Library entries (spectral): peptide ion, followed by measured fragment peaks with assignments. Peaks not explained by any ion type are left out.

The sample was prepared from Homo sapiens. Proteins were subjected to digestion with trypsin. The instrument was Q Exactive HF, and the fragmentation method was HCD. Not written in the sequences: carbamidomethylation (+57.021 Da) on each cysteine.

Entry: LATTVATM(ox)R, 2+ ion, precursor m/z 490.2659
157.1336	809	a2
175.1190	999	y1
185.1285	770	b2
369.2103	253	b4-18
430.2413	568	y4-64
494.2390	761	y4
529.3088	511	y5-64
593.3079	539	y5
630.3575	497	y6-64
694.3555	299	y6
731.4055	700	y7-64
795.4030	384	y7
Confidence: 99%

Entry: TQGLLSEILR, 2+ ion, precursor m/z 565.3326
175.1189	243	y1
201.1233	69	int(LS)
213.0866	86	b2-17
230.1134	333	b2
270.1085	182	b3-17
287.1349	251	b3
505.8013	67	y9-18^2+
530.3290	68	y4
617.3624	340	y5
730.4459	418	y6
843.5295	126	y7
900.5498	999	y8
1011.5832	101	y9-17
Confidence: 99%